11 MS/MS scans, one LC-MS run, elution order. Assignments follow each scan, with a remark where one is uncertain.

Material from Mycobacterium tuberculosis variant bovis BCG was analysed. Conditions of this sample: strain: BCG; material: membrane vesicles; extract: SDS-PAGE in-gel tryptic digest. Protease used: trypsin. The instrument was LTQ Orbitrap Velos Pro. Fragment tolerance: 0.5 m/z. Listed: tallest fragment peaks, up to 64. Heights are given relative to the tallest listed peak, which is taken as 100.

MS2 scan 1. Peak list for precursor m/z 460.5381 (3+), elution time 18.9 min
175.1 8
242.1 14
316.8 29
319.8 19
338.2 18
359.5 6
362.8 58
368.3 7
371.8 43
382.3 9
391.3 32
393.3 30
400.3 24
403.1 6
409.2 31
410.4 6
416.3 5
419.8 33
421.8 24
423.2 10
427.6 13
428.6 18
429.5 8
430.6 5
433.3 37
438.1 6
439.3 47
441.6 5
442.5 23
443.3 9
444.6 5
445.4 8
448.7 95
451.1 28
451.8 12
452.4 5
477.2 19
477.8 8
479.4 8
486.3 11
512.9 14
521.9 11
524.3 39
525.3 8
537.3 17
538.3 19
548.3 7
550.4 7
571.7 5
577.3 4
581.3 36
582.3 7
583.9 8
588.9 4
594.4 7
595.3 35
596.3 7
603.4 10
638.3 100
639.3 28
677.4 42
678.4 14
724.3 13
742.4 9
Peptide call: HLATN[Deamidated]GM[Oxidation]GGDAYR - very strong, 98%
Molecular formula: C56H86N18O21S; Order not shown by the fragments: H1-T4
Annotated peaks: 175.1 is y1 | 319.8 is y6^2 | 338.2 is y2 | 362.8 is b7-H2O^2 | 371.8 is b7^2 | 391.3 is y3-H2O or b8-H2O^2 | 393.3 is y7^2 | 400.3 is b8^2 | 409.2 is y3 | 410.4 is y3 13C | 419.8 is b9-H2O^2 | 421.8 is y8^2 | 423.2 is b4 | 479.4 is y9^2 | 486.3 is b10^2 | 512.9 is b11-H2O^2 | 521.9 is b11^2 | 524.3 is y4 | 525.3 is y4 13C | 538.3 is b5 | 577.3 is b6-H2O | 581.3 is y5 | 582.3 is y5 13C | 594.4 is b12-H2O^2 | 595.3 is b6 | 596.3 is b6 13C | 603.4 is b12^2 | 638.3 is y6 | 639.3 is y6 13C | 724.3 is b7-H2O | 742.4 is b7

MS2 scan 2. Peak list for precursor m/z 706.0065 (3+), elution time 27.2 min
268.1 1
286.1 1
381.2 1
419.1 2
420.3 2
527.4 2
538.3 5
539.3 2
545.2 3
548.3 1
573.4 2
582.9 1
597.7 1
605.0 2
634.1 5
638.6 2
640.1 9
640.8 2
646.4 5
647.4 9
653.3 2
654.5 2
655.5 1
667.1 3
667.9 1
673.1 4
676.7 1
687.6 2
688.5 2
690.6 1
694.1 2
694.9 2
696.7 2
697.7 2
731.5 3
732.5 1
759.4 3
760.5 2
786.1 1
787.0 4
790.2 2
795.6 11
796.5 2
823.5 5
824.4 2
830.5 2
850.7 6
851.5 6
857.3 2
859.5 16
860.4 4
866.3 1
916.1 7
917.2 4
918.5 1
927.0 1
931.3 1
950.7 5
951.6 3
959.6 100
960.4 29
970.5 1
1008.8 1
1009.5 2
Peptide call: VVSLQQEDH[Carbamidomethyl]AELGDYEAR - weak, 40% / VVSLQQEDHAE[Carbamidomethyl]LGDYEAR - very weak, 15% / VVSLQQE[Carbamidomethyl]DHAELGDYEAR - very weak, 10% / VVSLQQED[Carbamidomethyl]HAELGDYEAR - very weak, 5%
The doubt is over which residue is modified.
Annotated peaks, assuming the first: 538.3 is y4 | 539.3 is y4 13C | 640.1 is y16^3 | 647.4 is b11^2 | 653.3 is y5 | 694.9 is b12-H2O^2 | 731.5 is y12^2 | 795.6 is y13^2 | 823.5 is y7 | 824.4 is y7 13C | 859.5 is y14^2 | 916.1 is y15^2 | 959.6 is y16^2

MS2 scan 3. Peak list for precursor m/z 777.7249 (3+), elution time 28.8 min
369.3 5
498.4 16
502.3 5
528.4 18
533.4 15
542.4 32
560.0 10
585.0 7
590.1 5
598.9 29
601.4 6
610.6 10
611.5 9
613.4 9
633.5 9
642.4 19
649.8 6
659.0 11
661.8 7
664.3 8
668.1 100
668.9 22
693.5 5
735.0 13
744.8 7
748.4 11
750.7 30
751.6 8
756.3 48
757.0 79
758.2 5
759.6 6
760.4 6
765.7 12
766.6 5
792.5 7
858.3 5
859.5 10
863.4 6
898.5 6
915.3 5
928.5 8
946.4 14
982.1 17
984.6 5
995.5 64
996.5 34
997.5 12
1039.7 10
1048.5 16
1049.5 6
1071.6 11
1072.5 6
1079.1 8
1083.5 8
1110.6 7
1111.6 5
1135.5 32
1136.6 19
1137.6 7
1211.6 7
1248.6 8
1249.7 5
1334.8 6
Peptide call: RPN[Deamidated]GQAFSSHLSGQDM[Oxidation]VTLLR - strong, 95%
Molecular formula: C98H159N31O33S; Organism: Mycobacterium tuberculosis; Order not shown by the fragments: R1-P2, G4-S8, G13-Q14, T18-R21
Annotated peaks: 369.3 is b3 | 502.3 is y4 | 533.4 is b10-H2O^2 | 542.4 is b10^2 | 598.9 is b11^2 | 601.4 is y5 | 610.6 is b17^3 | 633.5 is b12-H2O^2 | 642.4 is b12^2 | 661.8 is b13-H2O^2 | 735.0 is b14^2 | 748.4 is y6 | 792.5 is b15^2 | 859.5 is b8 | 863.4 is y7 | 928.5 is b9-H2O | 946.4 is b9 | 982.1 is y18^2 | 1039.7 is y19^2 | 1048.5 is y9 | 1049.5 is y9 13C | 1079.1 is b20^2 or y20-H2O^2 | 1083.5 is b10 | 1135.5 is y10 | 1136.6 is y10 13C | 1248.6 is y11 | 1249.7 is y11 13C

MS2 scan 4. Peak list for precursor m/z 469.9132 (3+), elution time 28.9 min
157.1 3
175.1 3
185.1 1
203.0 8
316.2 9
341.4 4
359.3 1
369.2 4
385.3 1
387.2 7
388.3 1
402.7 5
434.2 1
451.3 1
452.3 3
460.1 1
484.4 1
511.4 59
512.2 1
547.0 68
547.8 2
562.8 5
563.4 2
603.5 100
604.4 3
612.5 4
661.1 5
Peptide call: SDIAPELAEH[Carbamidomethyl]LR - weak, 55% / SDIAPELAE[Carbamidomethyl]HLR - very weak, 10%
The doubt is over which residue is modified.
Annotated peaks, assuming the first: 157.1 is y1-H2O | 203.0 is b2 | 316.2 is b3 | 369.2 is b4-H2O | 387.2 is b4 | 388.3 is b4 13C | 511.4 is y8^2 | 547.0 is y9^2 | 603.5 is y10^2 | 661.1 is y11^2

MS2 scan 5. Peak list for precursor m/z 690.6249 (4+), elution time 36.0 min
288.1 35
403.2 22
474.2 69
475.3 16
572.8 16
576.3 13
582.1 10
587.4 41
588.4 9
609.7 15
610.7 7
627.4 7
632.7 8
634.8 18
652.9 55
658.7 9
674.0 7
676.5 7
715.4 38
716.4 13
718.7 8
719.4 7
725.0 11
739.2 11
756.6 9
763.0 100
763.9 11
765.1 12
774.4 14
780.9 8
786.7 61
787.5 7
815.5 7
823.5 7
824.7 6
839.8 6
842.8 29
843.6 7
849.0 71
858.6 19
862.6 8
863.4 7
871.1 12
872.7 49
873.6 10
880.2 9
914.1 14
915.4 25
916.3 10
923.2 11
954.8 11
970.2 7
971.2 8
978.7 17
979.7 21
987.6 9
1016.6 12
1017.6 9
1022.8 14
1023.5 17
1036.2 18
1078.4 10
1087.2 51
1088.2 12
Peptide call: unassigned

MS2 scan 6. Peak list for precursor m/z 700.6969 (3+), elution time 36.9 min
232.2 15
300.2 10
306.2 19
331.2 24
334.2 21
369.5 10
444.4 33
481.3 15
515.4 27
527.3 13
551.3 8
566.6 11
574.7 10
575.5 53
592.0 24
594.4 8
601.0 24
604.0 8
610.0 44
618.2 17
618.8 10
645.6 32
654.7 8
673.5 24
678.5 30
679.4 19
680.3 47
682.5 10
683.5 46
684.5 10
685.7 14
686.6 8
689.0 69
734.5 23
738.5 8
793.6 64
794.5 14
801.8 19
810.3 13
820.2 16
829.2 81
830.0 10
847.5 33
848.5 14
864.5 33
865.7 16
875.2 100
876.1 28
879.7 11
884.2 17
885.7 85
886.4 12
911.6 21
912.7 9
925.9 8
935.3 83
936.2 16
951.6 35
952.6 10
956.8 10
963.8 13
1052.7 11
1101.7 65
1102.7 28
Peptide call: [Carbamidomethyl]-IYFGPVISNTSADYAIVGR - moderate, 65%
Annotated peaks: 232.2 is y2 | 306.2 is a2 | 331.2 is y3 | 334.2 is b2 | 444.4 is y4 | 481.3 is b3 | 515.4 is y5 | 566.6 is b10-H2O^2 | 575.5 is b10^2 | 610.0 is b11-H2O^2 | 645.6 is b12-H2O^2 | 654.7 is b12^2 | 678.5 is y6 | 734.5 is b6 | 793.6 is y7 or b14^2 | 820.2 is b15-H2O^2 | 829.2 is b15^2 | 847.5 is b7 | 848.5 is b7 13C | 864.5 is y8 | 865.7 is y8 13C | 884.2 is y17^2 | 885.7 is b16^2 | 935.3 is b17^2 | 951.6 is y9 | 952.6 is y9 13C | 963.8 is b18^2 | 1052.7 is y10

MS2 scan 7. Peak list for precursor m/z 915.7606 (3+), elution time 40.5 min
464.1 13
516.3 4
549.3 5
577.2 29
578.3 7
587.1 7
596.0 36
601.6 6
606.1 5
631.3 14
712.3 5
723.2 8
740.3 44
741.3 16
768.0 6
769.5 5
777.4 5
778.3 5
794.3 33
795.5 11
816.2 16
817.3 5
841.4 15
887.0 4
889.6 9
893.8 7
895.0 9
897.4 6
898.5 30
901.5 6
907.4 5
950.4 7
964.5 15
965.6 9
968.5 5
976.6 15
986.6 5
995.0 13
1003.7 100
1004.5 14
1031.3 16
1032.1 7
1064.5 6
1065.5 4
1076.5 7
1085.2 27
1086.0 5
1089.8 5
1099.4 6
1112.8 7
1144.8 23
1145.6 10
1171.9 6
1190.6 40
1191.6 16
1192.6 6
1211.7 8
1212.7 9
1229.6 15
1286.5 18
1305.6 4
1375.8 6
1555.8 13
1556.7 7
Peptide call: [Carbamidomethyl]-YQDIYPLNFDNDPEGLYDEVLR - moderate, 70%
Annotated peaks: 464.1 is b3 | 516.3 is y4 | 577.2 is b4 | 578.3 is b4 13C | 596.0 is y10^2 | 631.3 is y5 | 723.2 is b5-NH3 | 740.3 is b5 | 741.3 is b5 13C | 768.0 is y13^2 | 769.5 is b12-H2O^2 | 777.4 is y6-NH3 | 794.3 is y6 | 795.5 is y6 13C | 841.4 is y14^2 | 889.6 is y15-H2O^2 or y7-H2O | 898.5 is y15^2 | 907.4 is y7 | 950.4 is b7 | 964.5 is y8 | 965.6 is y8 13C | 976.6 is b16^2 | 1003.7 is y17^2 | 1064.5 is b8 | 1065.5 is b8 13C | 1085.2 is y18^2 | 1190.6 is y10 | 1191.6 is y10 13C | 1229.6 is b20^2 | 1286.5 is b21^2 | 1305.6 is y11

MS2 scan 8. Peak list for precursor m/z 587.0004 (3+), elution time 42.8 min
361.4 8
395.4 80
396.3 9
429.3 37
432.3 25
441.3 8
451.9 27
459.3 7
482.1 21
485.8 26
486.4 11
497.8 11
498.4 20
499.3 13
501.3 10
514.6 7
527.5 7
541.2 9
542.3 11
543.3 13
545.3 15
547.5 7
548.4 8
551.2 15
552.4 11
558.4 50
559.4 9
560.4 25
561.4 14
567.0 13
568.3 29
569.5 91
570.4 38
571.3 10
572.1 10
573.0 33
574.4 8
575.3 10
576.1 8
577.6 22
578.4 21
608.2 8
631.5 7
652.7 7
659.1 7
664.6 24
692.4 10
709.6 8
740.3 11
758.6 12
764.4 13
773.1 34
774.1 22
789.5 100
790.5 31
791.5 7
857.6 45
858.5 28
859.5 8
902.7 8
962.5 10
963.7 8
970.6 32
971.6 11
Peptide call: [Carbamidomethyl]-VIEVPYVLPFLAEGR - weak, 55% / VIE[Carbamidomethyl]VPYVLPFLAEGR - very weak, 20%
The doubt is over which residue is modified.
Annotated peaks, assuming the first: 361.4 is y3 | 395.4 is y7^2 | 429.3 is b7^2 | 432.3 is y4 | 451.9 is y8^2 | 485.8 is b8^2 | 498.4 is b4 | 501.3 is y9^2 | 527.5 is y5-H2O | 545.3 is y5 | 608.2 is b10^2 | 631.5 is y11^2 | 664.6 is b11^2 | 692.4 is y6 | 758.6 is b6 | 789.5 is y7 | 790.5 is y7 13C | 857.6 is b7 | 858.5 is b7 13C | 902.7 is y8 | 970.6 is b8 | 971.6 is b8 13C

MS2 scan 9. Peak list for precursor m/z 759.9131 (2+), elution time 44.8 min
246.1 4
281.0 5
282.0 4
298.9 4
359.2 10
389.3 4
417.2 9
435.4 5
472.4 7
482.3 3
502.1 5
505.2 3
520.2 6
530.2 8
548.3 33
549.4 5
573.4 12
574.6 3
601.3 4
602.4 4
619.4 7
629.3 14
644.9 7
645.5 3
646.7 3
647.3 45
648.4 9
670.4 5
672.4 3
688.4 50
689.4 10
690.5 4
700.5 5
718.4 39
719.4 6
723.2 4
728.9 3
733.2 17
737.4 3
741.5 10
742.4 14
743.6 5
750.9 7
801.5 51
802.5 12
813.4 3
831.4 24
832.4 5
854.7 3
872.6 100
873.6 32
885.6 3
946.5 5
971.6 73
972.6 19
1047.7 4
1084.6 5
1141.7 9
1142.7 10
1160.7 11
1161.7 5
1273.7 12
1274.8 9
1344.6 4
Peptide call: N[Deamidated]DFGLVAIDTLLAR - very strong, 99%
Molecular formula: C68H111N17O22; Organism: Mycobacterium tuberculosis; Order not shown by the fragments: N1-F3
Annotated peaks: 246.1 is y2 | 359.2 is y3 | 417.2 is b4-H2O | 472.4 is y4 | 520.2 is a5 | 530.2 is b5-H2O | 548.3 is b5 | 549.4 is b5 13C | 573.4 is y5 | 574.6 is y5 13C | 619.4 is a6 | 629.3 is b6-H2O | 647.3 is b6 | 648.4 is b6 13C | 670.4 is y6-H2O | 688.4 is y6 | 689.4 is y6 13C | 700.5 is b7-H2O | 718.4 is b7 | 719.4 is b7 13C | 750.9 is precursor-H2O^2 | 801.5 is y7 | 802.5 is y7 13C | 813.4 is b8-H2O | 831.4 is b8 | 832.4 is b8 13C | 854.7 is y8-H2O | 872.6 is y8 | 873.6 is y8 13C | 946.5 is b9 | 971.6 is y9 | 972.6 is y9 13C | 1047.7 is b10 | 1084.6 is y10 | 1141.7 is y11 | 1142.7 is b11-H2O | 1160.7 is b11 | 1161.7 is b11 13C | 1273.7 is b12 | 1274.8 is b12 13C | 1344.6 is b13

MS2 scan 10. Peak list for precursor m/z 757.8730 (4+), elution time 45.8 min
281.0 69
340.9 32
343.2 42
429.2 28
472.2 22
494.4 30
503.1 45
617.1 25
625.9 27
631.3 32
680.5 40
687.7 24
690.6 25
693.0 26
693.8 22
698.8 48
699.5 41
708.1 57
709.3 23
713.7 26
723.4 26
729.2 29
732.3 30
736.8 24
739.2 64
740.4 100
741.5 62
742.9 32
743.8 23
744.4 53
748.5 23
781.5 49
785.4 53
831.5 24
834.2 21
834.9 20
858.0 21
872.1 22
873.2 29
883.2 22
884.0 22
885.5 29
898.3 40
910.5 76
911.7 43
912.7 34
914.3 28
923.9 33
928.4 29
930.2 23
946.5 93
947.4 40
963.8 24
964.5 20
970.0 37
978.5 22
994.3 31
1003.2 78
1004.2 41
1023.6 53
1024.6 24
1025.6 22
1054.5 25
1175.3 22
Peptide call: LEADHEYLTEGGVFTNDLIETWISFK at M+1 - very strong, 98%
Molecular formula: C139H203N31O45; Organism: Mycobacterium tuberculosis; Order not shown by the fragments: L1-D4, H5-T9, G12-V13, F14-D17, I23-K26
Annotated peaks: 340.9 is y5^2 | 429.2 is b4 | 494.4 is y4 | 680.5 is y5 | 708.1 is b13^2 | 781.5 is y6 | 885.5 is y15^2 | 910.5 is y7 | 911.7 is y7 13C | 914.3 is y16^2 | 946.5 is b17^2 | 978.5 is y17^2 | 1003.2 is b18^2 | 1023.6 is y8 | 1024.6 is y8 13C | 1054.5 is b9-H2O

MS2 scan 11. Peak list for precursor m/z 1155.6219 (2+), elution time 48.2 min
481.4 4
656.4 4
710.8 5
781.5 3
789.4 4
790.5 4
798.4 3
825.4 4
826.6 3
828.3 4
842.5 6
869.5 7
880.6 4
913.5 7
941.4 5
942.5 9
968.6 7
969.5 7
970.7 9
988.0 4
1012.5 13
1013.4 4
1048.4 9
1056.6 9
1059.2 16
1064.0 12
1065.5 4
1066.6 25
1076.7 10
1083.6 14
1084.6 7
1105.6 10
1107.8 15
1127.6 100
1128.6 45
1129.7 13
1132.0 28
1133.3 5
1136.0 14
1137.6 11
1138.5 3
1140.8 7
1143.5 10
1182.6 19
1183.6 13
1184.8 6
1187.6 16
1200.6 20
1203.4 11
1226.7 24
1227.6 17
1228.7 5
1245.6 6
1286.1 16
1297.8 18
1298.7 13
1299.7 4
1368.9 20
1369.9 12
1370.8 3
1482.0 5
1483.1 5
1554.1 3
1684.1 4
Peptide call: VDPTNVMALAAVPLQALDDLSR at M+1 - strong, 90%
Molecular formula: C100H169N27O33S; Organism: Mycobacterium tuberculosis; Order not shown by the fragments: P3-V6, M7-A8, P13-Q15, A16-R22
Annotated peaks: 789.4 is y7 | 828.3 is b8 | 842.5 is y16^2 | 913.5 is a9 | 941.4 is b9 | 1012.5 is b10 | 1013.4 is b10 13C | 1048.4 is y20^2 | 1065.5 is b11-H2O | 1066.6 is b11-NH3 | 1083.6 is b11 | 1084.6 is b11 13C | 1105.6 is y21^2 | 1127.6 is y10 | 1128.6 is y10 13C | 1182.6 is b12 | 1183.6 is b12 13C | 1226.7 is y11 | 1227.6 is y11 13C | 1297.8 is y12 | 1298.7 is y12 13C | 1368.9 is y13 | 1369.9 is y13 13C | 1482.0 is y14 | 1483.1 is y14 13C | 1684.1 is y16